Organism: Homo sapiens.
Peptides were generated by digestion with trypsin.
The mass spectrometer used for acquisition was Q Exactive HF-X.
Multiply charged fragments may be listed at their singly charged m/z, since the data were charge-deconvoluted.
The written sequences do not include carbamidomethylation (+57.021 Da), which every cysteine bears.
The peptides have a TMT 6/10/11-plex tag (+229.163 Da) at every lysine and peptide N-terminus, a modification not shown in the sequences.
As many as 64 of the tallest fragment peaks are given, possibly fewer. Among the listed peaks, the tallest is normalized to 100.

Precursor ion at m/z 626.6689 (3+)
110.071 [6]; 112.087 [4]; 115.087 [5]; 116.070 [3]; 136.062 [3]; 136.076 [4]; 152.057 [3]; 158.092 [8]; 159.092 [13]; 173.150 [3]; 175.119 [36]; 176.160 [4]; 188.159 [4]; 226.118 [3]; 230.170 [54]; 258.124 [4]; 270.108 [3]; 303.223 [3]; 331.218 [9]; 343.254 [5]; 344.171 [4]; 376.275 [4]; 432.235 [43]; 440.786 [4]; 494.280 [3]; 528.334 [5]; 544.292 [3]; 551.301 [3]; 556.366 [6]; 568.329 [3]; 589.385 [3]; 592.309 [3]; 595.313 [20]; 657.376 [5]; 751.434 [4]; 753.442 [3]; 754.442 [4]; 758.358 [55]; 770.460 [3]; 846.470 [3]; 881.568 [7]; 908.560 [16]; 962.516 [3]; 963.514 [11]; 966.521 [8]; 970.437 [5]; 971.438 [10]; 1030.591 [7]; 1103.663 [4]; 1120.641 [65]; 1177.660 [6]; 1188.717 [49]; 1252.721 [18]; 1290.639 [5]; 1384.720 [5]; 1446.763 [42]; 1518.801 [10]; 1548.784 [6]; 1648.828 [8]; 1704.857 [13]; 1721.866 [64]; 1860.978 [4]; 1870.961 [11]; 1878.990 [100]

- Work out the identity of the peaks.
  175.119: y1, 432.235: y3, 758.358: y7, 970.437: y9, 1384.720: y11, 331.218: b1, 494.280: b2, 551.301: b3, 908.560: b4, 1120.641: b6, 1177.660: b7, 1446.763: b10, 158.092: y1-NH3, 344.171: y2-NH3, 303.223: a1, 270.108: internal PDG, 112.087: imm(R-NH3), 136.076: imm(Y), 159.092: imm(W), 230.170: tag ion

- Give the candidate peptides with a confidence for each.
  TYGKPDGPGDAWR (0.99)